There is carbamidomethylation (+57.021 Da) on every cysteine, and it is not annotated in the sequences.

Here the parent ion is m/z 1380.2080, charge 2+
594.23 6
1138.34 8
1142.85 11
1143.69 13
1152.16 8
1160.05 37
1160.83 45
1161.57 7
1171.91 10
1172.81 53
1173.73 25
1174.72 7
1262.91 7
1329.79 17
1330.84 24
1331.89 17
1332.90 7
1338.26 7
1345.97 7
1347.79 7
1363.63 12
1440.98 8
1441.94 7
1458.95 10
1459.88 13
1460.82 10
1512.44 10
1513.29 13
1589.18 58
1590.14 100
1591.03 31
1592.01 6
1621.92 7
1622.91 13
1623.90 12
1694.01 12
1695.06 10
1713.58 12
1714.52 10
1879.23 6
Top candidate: ASIGIPGTADALAYEPVQGAIAVSTSDGK (0.60); alternatively another sequence or form (0.40)
Observed mass: 2758.401 Da
Marked peaks: 1160.05 [y24++] | 1329.79 [y14+] | 1458.95 [y15+] | 1138.34 [b13+] | 1621.92 [y16+] | 594.23 [y6+]

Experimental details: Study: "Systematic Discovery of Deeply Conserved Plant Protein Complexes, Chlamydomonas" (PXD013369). Origin (species): Chlamydomonas reinhardtii. Native lysis (liquid N2 grinding, freeze-thaw, NP40 buffer, sonication) or CelLytic PN nuclear extraction; SEC (BioSep-SEC-s4000) or mixed-bed ion exchange (PolyWAX-PolyWAX-PolyCAT); trypsin digestion (SP3 or in solution); C18 desalting; 75 min topspeed CID LC-MS/MS on Orbitrap Fusion or Fusion Lumos. Sample conditions: run type: fraction series; strain: UTEX 2337 (cell wall-less); material: whole cells; extract: nuclear extract (CelLytic PN kit); method: size exclusion fractionation (BioSep-SEC-s4000), Orbitrap Fusion; fraction: 27. The protein sample was treated with trypsin for digestion. Expect fragment mass errors of up to 0.5 m/z.